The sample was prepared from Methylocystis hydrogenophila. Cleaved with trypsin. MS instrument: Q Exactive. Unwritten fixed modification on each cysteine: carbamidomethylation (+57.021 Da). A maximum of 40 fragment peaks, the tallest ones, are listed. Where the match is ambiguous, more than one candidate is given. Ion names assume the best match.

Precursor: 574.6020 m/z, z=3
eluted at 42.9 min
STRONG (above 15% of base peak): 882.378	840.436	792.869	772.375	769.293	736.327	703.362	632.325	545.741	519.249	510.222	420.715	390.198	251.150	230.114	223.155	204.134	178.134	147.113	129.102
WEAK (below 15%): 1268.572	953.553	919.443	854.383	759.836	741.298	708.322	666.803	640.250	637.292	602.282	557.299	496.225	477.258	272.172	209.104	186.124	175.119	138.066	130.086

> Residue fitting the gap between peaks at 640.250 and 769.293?
Gap 129.043: glutamate (E), residue mass 129.043.

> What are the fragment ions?
223.155	a2
251.150	b2
736.327	y14^2
204.134	y2
703.362	y7
129.102	y1-H2O
769.293	b7
882.378	b8
510.222	b9^2
390.198	y4
632.325	y6
420.715	y8^2
545.741	b10^2
147.113	y1
792.869	y15^2
130.086	y1-NH3
640.250	b6
186.124	y2-H2O
854.383	a8
741.298	a7
666.803	b12^2
759.836	b14^2
209.104	internal HA
602.282	b11^2
477.258	y9^2

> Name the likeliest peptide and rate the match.
HIGGCDELHALEGEGK
Match confidence: almost certain, 99%
Other possibilities: none close